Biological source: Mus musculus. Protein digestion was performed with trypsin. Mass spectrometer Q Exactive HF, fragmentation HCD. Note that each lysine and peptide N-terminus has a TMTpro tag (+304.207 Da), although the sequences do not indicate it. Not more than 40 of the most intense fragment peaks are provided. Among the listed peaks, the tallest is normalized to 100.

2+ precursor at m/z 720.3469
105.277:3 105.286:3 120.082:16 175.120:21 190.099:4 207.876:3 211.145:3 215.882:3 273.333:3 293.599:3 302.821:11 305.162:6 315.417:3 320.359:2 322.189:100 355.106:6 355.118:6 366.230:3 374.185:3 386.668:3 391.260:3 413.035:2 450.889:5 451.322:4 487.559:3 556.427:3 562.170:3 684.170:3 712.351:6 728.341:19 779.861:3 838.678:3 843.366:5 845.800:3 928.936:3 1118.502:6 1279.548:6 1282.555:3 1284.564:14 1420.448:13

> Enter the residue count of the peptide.
The peptide has 9 residues.

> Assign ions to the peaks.
y(1): 175.120
y(2): 322.189
y(6): 728.341
y(7): 843.366
b(3): 712.351
b(7): 1118.502
y(2)-NH3: 305.162
Imm-F: 120.082

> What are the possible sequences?
YEDFSGDFR
Posterior probability: 0.95

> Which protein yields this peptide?
Dedicator of cytokinesis protein 11 (Dock11, A2AF47), residues 119 to 127.

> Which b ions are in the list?
b3 and b7.

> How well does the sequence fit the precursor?
The theoretical value, m/z 720.3418, yields a relative error of +7.1 ppm.